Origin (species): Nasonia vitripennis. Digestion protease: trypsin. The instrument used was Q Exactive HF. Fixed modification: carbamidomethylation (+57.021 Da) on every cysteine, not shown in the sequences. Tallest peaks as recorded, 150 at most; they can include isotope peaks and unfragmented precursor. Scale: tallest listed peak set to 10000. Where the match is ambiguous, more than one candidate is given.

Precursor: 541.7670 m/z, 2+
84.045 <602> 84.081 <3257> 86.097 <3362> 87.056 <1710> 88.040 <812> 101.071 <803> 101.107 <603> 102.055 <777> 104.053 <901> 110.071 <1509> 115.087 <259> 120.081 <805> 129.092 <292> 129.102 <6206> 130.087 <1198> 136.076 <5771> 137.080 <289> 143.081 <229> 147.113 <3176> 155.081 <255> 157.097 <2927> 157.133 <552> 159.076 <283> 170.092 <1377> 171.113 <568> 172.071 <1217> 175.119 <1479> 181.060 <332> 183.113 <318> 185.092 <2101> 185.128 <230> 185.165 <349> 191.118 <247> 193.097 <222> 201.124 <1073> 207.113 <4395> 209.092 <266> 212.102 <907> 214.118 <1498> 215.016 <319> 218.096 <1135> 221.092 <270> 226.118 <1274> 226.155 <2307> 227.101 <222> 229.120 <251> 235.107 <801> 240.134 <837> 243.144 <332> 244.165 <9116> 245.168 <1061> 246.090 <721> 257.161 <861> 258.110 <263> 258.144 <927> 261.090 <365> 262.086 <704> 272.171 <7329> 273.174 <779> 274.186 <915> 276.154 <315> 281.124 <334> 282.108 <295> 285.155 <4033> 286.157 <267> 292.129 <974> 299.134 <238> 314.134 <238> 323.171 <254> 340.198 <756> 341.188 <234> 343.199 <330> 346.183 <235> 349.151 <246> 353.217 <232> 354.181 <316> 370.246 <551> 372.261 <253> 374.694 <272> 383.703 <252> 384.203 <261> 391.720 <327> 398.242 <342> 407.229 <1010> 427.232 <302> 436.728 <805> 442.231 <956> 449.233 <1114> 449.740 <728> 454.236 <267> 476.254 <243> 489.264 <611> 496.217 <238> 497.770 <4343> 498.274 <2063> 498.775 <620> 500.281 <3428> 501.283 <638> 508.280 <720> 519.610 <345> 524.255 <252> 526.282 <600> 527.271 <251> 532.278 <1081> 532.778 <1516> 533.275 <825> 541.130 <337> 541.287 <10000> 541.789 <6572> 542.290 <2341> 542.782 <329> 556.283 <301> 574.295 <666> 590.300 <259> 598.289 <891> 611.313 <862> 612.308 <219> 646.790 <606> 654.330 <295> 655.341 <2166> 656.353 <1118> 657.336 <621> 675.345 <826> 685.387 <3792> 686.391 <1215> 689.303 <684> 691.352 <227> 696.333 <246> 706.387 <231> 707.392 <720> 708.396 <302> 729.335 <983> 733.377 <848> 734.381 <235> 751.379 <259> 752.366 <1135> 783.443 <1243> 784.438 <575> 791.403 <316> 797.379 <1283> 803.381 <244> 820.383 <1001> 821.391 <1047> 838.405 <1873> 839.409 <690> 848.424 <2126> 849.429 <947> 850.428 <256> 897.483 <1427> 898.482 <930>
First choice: AYGYQPGAQK (0.90)
Calculated mass: 1081.5193 Da; Explained intensity: 22%; Bond coverage: 4 of 9; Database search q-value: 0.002; From protein: Galectin (100118196, A0A7M7M7W6); Protein positions: 203-212; Organism: Nasonia vitripennis; Observed mass: 1081.519 Da; Stretches of unproven order: A1-Y2, Y4-Q5, P6-Q9
Ion assignments: 129.102 (y1-H2O); 136.076 (imm(Y)); 207.113 (a2); 500.281 (y5); 84.081 (imm(K-NH3)); 147.113 (y1); 848.424 (y8); 130.087 (y1-NH3); 292.129 (b3); 849.429 (y8+i); 258.144 (y2-NH3); 611.313 (y6-NH3); 257.161 (y2-H2O); 101.071 (imm(Q)); 235.107 (b2); 501.283 (y5+i); 101.107 (imm(K)); 84.045 (imm(Q-NH3)); 791.403 (y7); 137.080 (imm(Y)+i); 850.428 (y8+2i)
Apparently also in the isolation window: GGVAIPSEKPK (2+), giving 214.118 (b3); 244.165 (y2); 285.155 (b4); 372.261 (y3); 398.242 (b5); 685.387 (y6)